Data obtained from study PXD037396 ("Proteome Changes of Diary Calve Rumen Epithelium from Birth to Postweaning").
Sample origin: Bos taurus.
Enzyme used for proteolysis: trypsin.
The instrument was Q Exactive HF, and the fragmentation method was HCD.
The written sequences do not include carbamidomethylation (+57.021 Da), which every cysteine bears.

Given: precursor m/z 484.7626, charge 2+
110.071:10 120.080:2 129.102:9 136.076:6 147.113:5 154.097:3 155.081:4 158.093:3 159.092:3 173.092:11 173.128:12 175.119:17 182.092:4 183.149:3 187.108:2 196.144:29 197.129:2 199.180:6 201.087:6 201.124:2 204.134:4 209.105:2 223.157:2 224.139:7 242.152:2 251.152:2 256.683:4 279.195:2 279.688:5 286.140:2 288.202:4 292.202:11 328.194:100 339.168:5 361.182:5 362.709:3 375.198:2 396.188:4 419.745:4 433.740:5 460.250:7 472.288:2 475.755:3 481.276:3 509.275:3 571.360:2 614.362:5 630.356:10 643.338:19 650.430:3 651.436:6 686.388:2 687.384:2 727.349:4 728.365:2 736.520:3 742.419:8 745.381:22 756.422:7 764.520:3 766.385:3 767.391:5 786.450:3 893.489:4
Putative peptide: unassigned